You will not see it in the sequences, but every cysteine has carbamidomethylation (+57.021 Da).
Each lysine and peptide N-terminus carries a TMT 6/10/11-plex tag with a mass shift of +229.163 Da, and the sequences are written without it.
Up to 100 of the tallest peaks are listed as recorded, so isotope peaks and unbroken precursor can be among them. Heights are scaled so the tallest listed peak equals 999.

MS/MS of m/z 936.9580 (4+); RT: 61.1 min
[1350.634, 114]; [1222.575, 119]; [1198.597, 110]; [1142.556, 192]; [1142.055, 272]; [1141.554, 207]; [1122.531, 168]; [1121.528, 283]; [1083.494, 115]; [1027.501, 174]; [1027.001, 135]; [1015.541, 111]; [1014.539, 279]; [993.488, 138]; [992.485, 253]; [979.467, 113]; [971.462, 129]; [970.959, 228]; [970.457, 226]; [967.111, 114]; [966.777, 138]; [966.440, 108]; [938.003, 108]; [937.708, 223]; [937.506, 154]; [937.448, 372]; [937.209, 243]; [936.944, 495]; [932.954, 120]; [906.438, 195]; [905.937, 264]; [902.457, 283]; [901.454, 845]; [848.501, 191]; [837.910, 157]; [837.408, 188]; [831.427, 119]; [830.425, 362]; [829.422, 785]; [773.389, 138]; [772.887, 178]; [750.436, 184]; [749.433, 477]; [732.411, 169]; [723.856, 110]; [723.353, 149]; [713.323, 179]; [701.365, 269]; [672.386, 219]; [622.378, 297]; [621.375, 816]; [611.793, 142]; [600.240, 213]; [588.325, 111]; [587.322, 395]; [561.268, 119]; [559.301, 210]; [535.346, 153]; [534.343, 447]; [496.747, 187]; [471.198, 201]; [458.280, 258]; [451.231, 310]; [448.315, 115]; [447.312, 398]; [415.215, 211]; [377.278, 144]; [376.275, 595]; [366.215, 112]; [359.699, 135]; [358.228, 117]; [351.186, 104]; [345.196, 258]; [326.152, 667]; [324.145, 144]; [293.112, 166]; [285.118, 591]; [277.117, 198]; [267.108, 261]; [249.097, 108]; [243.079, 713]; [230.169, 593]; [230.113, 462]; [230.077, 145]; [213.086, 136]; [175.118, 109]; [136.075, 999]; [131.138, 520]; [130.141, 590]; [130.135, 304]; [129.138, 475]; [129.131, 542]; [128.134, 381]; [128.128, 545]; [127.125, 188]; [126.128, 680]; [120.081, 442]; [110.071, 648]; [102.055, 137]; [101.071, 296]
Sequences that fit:
  DIENQYETQITQIEHEVSSSGQEVQSSAK with a sodium ion in place of a proton (+21.982 Da); the site is not settled [0.90]
Protein: Keratin, type I cytoskeletal 9 (KRT9, P35527)
Taxon: Homo sapiens
Fragment ions: 101.071 (imm Q); 102.055 (imm E); 110.071 (imm H); 126.128 (reporter ion); 127.125 (reporter ion); 128.128 (reporter ion); 128.134 (reporter ion); 129.131 (reporter ion); 129.138 (reporter ion); 130.135 (reporter ion); 130.141 (reporter ion); 131.138 (reporter ion); 136.075 (imm Y); 230.113 (TQ internal); 230.169 (cleaved tag); 249.097 (EH-H2O internal); 267.108 (EH internal); 293.112 (YE internal); 345.196 (b1); 366.215 (y5-H2O++); 376.275 (y1); 377.278 (y1 isotope); 447.312 (y2); 448.315 (y2 isotope); 458.280 (b2); 534.343 (y3); 535.346 (y3 isotope); 587.322 (b3); 588.325 (b3 isotope); 621.375 (y4); 622.378 (y4 isotope); 701.365 (b4); 723.353 (y12++); 723.856 (y12++ isotope); 732.411 (y5-NH3); 749.433 (y5); 750.436 (y5 isotope); 772.887 (y13++); 773.389 (y13++ isotope); 829.422 (b5); 830.425 (b5 isotope); 831.427 (b5 2nd isotope); 837.408 (y14++); 837.910 (y14++ isotope); 848.501 (y6); 905.937 (y15++); 906.438 (y15++ isotope); 970.457 (y16++); 970.959 (y16++ isotope); 971.462 (y16++ 2nd isotope); 992.485 (b6); 993.488 (b6 isotope); 1027.001 (y17++); 1027.501 (y17++ isotope); 1121.528 (b7); 1122.531 (b7 isotope); 1141.554 (y19++); 1142.055 (y19++ isotope); 1142.556 (y19++ 2nd isotope); 1222.575 (b8); 1350.634 (b9)

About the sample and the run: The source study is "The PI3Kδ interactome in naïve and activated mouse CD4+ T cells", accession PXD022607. Taxon: Mus musculus. Sample details: material: CD4+ T cell blasts; extract: streptavidin affinity purification; mixed: p110δ-AviTag vs control pull-down, unstimulated vs TCR-stimulated. The enzyme used for digestion was trypsin. Acquisition: HCD on Q Exactive Plus.